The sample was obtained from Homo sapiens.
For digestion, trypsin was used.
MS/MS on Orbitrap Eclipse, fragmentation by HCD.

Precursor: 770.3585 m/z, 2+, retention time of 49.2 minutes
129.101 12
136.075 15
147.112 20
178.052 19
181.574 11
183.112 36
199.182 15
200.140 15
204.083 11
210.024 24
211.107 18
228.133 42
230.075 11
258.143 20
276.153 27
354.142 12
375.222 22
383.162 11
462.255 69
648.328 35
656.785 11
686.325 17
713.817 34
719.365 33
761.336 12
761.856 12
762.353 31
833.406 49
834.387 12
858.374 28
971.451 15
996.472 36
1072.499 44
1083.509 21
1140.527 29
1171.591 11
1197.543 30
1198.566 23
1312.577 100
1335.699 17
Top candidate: LNN[Deamidated]GGSYNAWSVEK
P(correct): 99%
Not ruled out: nothing close
Molecular formula: C67H98N18O24 | Mass error: +1.5 ppm | Intensity explained: 67% | Cleavages seen: 13 of 13 | From protein: Coagulation factor V (F5, P12259) | Taxon: Homo sapiens | Neutral mass: 1538.702 Da
Identified fragments:
129.101 12 y1-H2O
136.075 15 imm. Y
147.112 20 y1
178.052 19 ?
181.574 11 ?
183.112 36 ?
199.182 15 ?
200.140 15 a2
204.083 11 ?
210.024 24 ?
211.107 18 b2-NH3
228.133 42 b2
230.075 11 internal NN[Deamidated]
258.143 20 y2-H2O
276.153 27 y2
354.142 12 ?
375.222 22 y3
383.162 11 b4-NH3
462.255 69 y4
648.328 35 y5
656.785 11 y12++
686.325 17 ?
713.817 34 y13++
719.365 33 y6
761.336 12 prec-H2O++
761.856 12 ?
762.353 31 ?
833.406 49 y7
834.387 12 ?
858.374 28 ?
971.451 15 ?
996.472 36 y8
1072.499 44 ?
1083.509 21 y9
1140.527 29 y10
1171.591 11 ?
1197.543 30 y11
1198.566 23 ?
1312.577 100 y12
1335.699 17 ?